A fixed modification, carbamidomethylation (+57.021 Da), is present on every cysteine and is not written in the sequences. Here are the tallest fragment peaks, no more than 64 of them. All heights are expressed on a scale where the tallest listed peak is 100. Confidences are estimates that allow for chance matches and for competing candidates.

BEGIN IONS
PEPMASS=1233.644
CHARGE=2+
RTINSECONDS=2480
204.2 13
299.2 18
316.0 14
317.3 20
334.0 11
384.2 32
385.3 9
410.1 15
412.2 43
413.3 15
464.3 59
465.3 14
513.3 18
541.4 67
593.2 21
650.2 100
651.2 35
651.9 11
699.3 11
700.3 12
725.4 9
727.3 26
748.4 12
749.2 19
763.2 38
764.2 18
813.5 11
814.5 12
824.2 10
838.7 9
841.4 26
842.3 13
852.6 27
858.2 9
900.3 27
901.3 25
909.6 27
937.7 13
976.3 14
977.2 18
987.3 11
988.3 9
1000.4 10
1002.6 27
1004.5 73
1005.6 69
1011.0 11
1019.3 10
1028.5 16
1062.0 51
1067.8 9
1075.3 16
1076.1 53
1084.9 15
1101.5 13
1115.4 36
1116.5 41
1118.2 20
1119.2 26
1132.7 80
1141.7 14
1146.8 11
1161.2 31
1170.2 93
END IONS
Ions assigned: 204.2: y2 | 299.2: b3 | 317.3: y3 | 384.2: a4 | 412.2: b4 | 413.3: b4 iso1 | 464.3: y4 | 465.3: y4 iso1 | 513.3: a5 | 541.4: b5 | 593.2: y5 | 650.2: y6 | 651.2: y6 iso1 | 699.3: a7 | 727.3: b7 | 763.2: y7 | 764.2: y7 iso1 | 813.5: y14++ or a8 | 841.4: b8 | 842.3: b8 iso1 | 900.3: y8 | 987.3: b9-NH3 | 1004.5: b9 | 1028.5: y9 | 1101.5: b10 | 1115.4: y10
What it could be:
- KGLIEGENYPHLSQHIGEFLGK, 99%
Elemental formula: C112H172N30O33
Theoretical neutral mass: 2465.2703 Da
Matched intensity: 47%
Bonds covered: 16 of 21
Species: Bacillus subtilis

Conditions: The sample originates from Bacillus subtilis subsp. subtilis NCIB 3610 = ATCC 6051 = DSM 10. The sample: strain: NCIB 3610; material: pellicle biofilm cells; time: 28 h. Digestion enzyme: trypsin. Fragmentation: HCD. Fragment m/z values are accurate only to about 0.5.